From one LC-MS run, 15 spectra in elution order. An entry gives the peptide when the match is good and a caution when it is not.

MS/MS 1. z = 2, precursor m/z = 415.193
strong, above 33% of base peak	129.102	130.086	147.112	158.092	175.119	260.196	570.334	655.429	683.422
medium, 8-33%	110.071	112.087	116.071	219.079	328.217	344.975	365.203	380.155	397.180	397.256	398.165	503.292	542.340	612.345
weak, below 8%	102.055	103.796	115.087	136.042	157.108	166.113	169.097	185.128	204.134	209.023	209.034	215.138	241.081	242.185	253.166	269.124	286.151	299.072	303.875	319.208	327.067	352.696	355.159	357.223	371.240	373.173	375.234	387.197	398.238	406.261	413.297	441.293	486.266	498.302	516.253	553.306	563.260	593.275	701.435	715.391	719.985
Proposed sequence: unassigned

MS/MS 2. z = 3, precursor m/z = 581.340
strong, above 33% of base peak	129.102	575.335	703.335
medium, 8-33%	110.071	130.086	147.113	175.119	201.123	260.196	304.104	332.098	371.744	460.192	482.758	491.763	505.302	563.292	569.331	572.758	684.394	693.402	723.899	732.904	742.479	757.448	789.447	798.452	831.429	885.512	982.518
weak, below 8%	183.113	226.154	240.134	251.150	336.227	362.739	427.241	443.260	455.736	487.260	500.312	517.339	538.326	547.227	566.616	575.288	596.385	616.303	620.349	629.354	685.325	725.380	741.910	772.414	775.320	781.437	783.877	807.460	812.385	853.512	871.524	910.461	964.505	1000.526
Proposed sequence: unassigned

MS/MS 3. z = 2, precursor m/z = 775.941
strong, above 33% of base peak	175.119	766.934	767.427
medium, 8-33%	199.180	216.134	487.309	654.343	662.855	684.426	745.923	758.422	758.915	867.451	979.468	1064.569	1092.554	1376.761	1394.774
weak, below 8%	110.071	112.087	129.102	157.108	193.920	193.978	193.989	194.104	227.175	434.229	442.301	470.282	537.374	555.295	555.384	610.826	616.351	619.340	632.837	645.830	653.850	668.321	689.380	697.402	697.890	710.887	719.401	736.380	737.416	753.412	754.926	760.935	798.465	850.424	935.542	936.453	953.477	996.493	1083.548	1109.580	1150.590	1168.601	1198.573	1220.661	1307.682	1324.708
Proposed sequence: IISKIENHEGVRR
P(correct): 99%
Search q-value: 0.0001
Peak labels: 767.427 = p-17^2; 766.934 = p-18^2; 175.119 = y1; 1376.761 = b12; 662.855 = y11^2; 654.343 = y11-17^2; 487.309 = y4; 216.134 = internal-SK; 1064.569 = b9; 867.451 = y7; 199.180 = a2; 979.468 = y8-17; 684.426 = b6; 1092.554 = y9-17; 1307.682 = y11-17; 555.384 = b5; 996.493 = y8; 850.424 = y7-17; 619.340 = y10^2; 227.175 = b2; 719.401 = y12^2; 753.412 = y6; 710.887 = y12-17^2; 1109.580 = y9; 1324.708 = y11; 1220.661 = b11; 442.301 = b4; 112.087 = imm R-17; 157.108 = y1-18; 470.282 = y4-17; 537.374 = b5-18; 798.465 = b7; 653.850 = y11-18^2; 110.071 = imm H; 434.229 = y7^2; 610.826 = b11^2; 736.380 = y6-17; 555.295 = y9^2; 616.351 = y5

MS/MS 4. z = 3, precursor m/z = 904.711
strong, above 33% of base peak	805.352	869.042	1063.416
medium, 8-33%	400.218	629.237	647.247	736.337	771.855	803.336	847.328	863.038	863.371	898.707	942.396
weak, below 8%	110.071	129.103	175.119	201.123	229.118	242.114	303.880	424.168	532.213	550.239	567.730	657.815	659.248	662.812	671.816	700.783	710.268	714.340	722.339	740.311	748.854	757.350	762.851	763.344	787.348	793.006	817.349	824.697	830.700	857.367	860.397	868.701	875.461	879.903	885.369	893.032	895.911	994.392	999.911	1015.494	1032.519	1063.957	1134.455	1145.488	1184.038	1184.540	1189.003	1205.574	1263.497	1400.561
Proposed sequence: unidentified

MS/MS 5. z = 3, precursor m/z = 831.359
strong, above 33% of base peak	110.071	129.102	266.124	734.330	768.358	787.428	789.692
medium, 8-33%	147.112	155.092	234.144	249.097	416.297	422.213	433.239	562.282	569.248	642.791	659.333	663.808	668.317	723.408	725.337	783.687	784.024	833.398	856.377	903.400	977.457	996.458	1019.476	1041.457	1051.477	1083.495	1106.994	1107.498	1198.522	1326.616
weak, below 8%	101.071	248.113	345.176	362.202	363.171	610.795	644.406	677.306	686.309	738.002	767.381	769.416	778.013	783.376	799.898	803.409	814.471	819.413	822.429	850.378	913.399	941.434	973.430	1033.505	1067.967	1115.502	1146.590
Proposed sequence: no reliable match

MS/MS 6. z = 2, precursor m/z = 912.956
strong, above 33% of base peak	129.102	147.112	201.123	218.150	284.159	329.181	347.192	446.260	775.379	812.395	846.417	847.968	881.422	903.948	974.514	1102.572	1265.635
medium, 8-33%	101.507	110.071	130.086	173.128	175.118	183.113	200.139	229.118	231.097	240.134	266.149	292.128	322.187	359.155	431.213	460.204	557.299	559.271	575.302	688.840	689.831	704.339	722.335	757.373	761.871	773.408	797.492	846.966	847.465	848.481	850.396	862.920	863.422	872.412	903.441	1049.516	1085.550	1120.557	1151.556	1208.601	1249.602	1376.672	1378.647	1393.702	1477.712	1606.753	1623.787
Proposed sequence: unidentified

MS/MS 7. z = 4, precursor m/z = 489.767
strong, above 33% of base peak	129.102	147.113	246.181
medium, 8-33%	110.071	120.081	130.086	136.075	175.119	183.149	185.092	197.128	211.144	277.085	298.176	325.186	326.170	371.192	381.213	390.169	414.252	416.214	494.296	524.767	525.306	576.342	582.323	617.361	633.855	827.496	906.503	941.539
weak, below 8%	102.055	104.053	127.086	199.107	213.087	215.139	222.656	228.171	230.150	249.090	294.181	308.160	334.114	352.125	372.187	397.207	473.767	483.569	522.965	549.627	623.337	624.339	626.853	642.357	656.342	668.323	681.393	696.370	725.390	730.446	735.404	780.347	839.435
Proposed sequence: M[Oxidation]EIATKDPLNPIKQDVK
P(correct): 99%
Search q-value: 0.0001
Peak labels: 129.102 = y1-18; 246.181 = y2; 147.113 = y1; 576.342 = y10^2; 827.496 = y7; 617.361 = y5; 130.086 = y1-17; 582.323 = internal-PIKQD; 325.186 = internal-PLN; 941.539 = y8; 326.170 = b3-64; 390.169 = b3; 416.214 = internal-ATKD; 414.252 = y7^2; 633.855 = y11^2; 277.085 = b2; 228.171 = y2-18; 372.187 = internal-KQD; 249.090 = a2; 213.087 = b2-64; 473.767 = p-64^4; 397.207 = b4-64; 102.055 = imm E; 104.053 = imm M; 681.393 = internal-PIKQDV; 522.965 = y14^3; 730.446 = y6; 725.390 = b13-18^2

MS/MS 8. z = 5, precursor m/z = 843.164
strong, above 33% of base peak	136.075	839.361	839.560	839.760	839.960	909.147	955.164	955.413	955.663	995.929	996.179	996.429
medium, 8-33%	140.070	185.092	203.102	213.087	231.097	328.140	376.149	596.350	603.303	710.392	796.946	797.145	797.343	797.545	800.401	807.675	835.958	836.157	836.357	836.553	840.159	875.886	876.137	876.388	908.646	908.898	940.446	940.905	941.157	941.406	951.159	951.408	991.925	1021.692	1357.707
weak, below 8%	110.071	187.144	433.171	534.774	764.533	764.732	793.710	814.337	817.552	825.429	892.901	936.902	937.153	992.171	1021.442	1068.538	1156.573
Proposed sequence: unassigned

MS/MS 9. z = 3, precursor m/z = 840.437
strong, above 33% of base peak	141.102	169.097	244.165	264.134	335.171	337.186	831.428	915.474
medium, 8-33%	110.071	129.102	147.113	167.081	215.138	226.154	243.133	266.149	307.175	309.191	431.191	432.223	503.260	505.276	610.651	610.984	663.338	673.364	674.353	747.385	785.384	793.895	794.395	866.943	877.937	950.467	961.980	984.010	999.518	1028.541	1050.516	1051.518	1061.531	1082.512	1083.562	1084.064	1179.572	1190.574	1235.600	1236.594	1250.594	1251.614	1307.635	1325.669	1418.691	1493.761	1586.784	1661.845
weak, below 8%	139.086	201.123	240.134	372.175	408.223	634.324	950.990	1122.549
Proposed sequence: not identified

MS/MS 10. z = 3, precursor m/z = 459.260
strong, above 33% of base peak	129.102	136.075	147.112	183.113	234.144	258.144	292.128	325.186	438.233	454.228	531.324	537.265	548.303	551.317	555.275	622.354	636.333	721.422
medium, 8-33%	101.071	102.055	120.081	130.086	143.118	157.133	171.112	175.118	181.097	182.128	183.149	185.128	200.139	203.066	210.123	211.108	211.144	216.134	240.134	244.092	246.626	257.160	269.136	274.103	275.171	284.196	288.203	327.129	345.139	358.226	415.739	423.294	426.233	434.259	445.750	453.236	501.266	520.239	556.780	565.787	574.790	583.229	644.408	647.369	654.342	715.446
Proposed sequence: unknown

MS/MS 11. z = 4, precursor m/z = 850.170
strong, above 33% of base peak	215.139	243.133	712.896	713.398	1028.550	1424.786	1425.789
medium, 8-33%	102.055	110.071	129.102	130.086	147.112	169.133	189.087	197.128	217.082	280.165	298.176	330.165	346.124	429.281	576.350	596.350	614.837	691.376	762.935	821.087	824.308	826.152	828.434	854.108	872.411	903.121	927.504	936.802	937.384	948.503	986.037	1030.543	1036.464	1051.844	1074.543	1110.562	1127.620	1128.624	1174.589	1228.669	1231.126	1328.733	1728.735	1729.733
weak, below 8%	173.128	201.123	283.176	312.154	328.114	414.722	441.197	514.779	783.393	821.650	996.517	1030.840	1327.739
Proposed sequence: no reliable match

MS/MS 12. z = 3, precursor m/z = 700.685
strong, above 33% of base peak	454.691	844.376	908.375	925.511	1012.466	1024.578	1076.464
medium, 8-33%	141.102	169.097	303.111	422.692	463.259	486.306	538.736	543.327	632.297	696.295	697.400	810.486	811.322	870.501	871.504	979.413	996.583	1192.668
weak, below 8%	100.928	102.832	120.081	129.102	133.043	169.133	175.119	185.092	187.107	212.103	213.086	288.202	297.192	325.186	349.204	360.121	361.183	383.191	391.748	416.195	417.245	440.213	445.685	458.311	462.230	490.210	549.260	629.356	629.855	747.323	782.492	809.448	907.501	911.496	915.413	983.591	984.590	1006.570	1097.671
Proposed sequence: not identified
Some peaks fit a peptide that may have been co-isolated: AAC[Carbamidomethyl]LLPKLDELR/2 at m/z 699.89, with 175.119 = y1; 288.202 = y2; 303.111 = b3; 416.195 = b4; 417.245 = y3; 870.501 = y7; 983.591 = y8

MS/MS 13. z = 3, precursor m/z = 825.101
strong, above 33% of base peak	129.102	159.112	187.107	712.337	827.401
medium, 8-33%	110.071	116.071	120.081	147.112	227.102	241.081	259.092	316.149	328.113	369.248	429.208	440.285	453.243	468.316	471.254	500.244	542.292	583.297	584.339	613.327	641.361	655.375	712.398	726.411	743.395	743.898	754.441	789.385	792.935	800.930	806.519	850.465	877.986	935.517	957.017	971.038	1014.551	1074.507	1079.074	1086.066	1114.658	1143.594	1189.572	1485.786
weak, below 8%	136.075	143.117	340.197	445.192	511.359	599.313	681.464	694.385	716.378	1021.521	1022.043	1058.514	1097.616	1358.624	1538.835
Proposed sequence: no reliable match

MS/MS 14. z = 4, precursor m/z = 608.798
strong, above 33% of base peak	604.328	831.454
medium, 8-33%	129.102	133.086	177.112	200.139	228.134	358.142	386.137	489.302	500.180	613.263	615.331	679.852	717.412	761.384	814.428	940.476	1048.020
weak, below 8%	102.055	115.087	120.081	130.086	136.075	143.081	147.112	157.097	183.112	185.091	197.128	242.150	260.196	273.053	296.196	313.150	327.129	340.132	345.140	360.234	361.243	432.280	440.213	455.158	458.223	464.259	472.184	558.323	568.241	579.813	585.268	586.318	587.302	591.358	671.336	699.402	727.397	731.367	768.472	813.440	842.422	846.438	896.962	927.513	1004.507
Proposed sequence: no peptide assigned

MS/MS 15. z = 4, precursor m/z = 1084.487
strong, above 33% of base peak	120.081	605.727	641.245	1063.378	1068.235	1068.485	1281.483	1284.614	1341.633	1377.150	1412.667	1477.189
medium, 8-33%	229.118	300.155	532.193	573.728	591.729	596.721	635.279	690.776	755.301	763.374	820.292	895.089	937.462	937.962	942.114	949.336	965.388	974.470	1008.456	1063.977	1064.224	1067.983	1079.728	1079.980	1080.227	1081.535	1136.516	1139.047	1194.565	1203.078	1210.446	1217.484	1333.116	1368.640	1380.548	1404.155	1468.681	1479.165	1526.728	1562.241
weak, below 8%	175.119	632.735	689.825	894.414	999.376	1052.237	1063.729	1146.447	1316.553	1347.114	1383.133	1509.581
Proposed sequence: no reliable match

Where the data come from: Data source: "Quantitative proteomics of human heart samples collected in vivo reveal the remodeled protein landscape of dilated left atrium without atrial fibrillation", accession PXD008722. The sample was prepared from Homo sapiens. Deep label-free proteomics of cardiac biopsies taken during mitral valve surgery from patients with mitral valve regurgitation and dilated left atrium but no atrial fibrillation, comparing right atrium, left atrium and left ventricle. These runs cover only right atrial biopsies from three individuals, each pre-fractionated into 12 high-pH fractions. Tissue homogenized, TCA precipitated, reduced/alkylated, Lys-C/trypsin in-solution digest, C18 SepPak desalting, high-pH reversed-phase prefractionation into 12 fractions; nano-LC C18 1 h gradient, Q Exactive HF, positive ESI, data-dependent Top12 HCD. Sample details: material: right atrium biopsy; clinical group: mitral valve regurgitation; fraction: 3. The proteins had been digested by trypsin. Fragmented using HCD.